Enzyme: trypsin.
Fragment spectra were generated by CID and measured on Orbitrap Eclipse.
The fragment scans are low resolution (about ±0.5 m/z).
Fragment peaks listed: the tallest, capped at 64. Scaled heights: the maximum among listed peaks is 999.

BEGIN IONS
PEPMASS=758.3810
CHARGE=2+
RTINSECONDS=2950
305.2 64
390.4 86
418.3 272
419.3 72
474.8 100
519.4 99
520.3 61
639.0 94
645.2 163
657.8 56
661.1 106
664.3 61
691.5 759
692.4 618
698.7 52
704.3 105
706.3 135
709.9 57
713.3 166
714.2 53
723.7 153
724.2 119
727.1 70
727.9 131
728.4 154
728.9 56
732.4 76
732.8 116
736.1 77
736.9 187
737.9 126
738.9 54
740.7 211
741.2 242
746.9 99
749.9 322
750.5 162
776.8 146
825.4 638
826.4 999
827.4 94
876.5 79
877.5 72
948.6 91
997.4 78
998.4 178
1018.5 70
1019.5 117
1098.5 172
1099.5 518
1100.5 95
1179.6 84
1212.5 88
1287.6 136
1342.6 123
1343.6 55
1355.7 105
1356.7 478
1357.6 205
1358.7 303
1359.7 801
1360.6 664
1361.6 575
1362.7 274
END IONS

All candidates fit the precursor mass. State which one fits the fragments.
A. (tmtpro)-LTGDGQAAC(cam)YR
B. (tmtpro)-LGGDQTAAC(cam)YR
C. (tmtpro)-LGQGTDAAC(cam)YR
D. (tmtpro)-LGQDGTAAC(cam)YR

(tmtpro)-LTGDGQAAC(cam)YR, listed as A. Counting the matched b and y ions gives 8 for A, 5 for B, 4 for C and 5 for D.

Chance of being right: 98%
Ions assigned: 825.4 -> y7, 997.4 -> y9, 1098.5 -> y10, 418.3 -> b1, 519.4 -> b2, 691.5 -> b4, 876.5 -> b6, 1018.5 -> b8, 390.4 -> a1, 419.3 -> b1+i